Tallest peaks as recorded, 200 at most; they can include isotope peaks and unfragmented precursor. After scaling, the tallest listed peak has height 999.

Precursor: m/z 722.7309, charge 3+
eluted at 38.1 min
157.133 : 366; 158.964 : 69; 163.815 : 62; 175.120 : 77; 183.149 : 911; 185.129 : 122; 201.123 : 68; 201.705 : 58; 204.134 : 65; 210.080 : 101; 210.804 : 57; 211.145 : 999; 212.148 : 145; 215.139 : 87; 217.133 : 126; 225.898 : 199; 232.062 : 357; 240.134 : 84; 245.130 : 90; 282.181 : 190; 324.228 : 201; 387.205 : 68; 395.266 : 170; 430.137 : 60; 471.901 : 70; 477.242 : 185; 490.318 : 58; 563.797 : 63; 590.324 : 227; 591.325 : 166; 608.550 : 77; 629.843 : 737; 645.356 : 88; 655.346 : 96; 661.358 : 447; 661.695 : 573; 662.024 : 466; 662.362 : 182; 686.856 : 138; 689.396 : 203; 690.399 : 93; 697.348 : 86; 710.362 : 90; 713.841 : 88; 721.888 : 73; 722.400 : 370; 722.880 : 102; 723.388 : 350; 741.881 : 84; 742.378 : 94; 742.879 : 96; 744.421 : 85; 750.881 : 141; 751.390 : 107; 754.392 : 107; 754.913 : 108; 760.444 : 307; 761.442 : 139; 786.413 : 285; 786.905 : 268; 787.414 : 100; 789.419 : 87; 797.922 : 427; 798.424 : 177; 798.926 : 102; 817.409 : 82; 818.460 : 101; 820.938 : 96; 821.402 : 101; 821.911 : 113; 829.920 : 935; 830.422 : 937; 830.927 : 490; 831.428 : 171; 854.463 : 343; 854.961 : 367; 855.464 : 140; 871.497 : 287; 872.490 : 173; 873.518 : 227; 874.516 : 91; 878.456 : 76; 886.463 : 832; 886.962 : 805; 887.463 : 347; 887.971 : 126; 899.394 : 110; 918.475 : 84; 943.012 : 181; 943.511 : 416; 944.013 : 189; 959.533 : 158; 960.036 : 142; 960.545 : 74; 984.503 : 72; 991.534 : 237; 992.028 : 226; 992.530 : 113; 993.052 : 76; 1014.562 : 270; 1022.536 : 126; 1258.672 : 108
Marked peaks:
  157.133 a2
  175.120 y1
  183.149 internal-LP-CO
  185.129 b2
  201.123 internal-IS
  211.145 internal-LP
  212.148 internal-LP isotope
  282.181 b3
  324.228 internal-LPL
  395.266 b4
  477.242 y5
  590.324 y6
  591.325 y6 isotope
  629.843 y12²⁺
  661.358 y19³⁺
  661.695 y19³⁺ isotope
  662.024 y19³⁺ 2nd isotope
  662.362 y19³⁺ 3rd isotope
  686.856 y13²⁺
  689.396 y7
  690.399 y7 isotope
  741.881 y14-H2O²⁺
  742.378 y14-NH3²⁺
  742.879 y14-NH3²⁺ isotope
  750.881 y14²⁺
  751.390 y14²⁺ isotope
  760.444 y8
  761.442 y8 isotope
  786.413 y15²⁺
  797.922 y16-CH4SO²⁺
  798.424 y16-CH4SO²⁺ isotope
  798.926 y16-CH4SO²⁺ 2nd isotope
  821.402 y16-NH3²⁺
  821.911 y16-NH3²⁺ isotope
  829.920 y16²⁺
  830.422 y16²⁺ isotope
  830.927 y16²⁺ 2nd isotope
  831.428 y16²⁺ 3rd isotope
  854.463 y17-CH4SO²⁺
  854.961 y17-CH4SO²⁺ isotope
  855.464 y17-CH4SO²⁺ 2nd isotope
  873.518 y9
  874.516 y9 isotope
  886.463 y17²⁺
  886.962 y17²⁺ isotope
  887.463 y17²⁺ 2nd isotope
  887.971 y17²⁺ 3rd isotope
  943.012 y18²⁺
  959.533 y19-CH4SO²⁺
  960.036 y19-CH4SO²⁺ isotope
  960.545 y19-CH4SO²⁺ 2nd isotope
  991.534 y19²⁺
  992.028 y19²⁺ isotope
  992.530 y19²⁺ 2nd isotope
  1258.672 y12
Match: ALPLISAQNM(+15.99)THLAVLSSAGR
Confidence: confident
Modifications: oxidation on M10
Formula: C93H160N28O29S
Intensity explained: 73%
Cleavages seen: 14 of 20
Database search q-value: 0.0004
Order not fixed by the main ion series: A1-L2, M10-H12, S17-G20

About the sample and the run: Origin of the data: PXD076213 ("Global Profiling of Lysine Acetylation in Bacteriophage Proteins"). SDS lysis with sonication, acetone precipitation, solubilisation in urea, RapiGest or deoxycholate, reduction and alkylation, trypsin digestion, C18 desalting, PTMScan acetyl-lysine immunoaffinity enrichment, LC-MS/MS on a Q Exactive HF. Proteins were subjected to digestion with trypsin. Which instrument and fragmentation? Q Exactive HF and HCD.